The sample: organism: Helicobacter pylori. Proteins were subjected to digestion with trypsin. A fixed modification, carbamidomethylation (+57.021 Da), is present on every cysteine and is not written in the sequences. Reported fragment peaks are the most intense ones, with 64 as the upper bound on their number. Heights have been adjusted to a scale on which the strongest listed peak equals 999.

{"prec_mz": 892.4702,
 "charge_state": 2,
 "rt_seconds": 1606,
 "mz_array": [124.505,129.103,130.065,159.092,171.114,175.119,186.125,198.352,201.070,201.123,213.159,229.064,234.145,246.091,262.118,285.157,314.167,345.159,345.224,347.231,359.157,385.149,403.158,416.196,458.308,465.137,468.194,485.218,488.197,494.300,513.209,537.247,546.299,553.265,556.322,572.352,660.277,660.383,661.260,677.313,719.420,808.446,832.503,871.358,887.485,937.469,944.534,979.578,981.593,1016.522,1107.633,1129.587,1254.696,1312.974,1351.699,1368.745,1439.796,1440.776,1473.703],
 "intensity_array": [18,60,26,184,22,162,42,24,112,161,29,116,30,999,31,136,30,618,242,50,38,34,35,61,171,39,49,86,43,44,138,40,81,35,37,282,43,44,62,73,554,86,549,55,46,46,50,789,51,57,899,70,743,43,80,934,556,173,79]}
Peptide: MNVANFQFLFNLGLR (high, 99%)
Modified residues: none; Chemical formula: C83H126N22O20S; Calculated monoisotopic mass: 1782.9239 Da; Explained intensity: 79%; Backbone bonds with an ion: 12 of 14; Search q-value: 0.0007; Precursor neutral mass: 1782.926 Da
What each peak is:
m/z 246.091: b(2)
m/z 1368.745: y(11)
m/z 1107.633: y(9)
m/z 979.578: y(8)
m/z 1254.696: y(10)
m/z 345.159: b(3)
m/z 1439.796: y(12)
m/z 719.420: y(6)
m/z 832.503: y(7)
m/z 572.352: y(5)
m/z 345.224: y(3)
m/z 458.308: y(4)
m/z 175.119: y(1)
m/z 513.209: b(5)-NH3
m/z 285.157: internal NVA
m/z 229.064: b(2)-NH3
m/z 677.313: b(6)
m/z 416.196: b(4)
m/z 660.277: b(6)-NH3
m/z 537.247: internal NFQF
m/z 262.118: internal NF
m/z 171.114: internal VA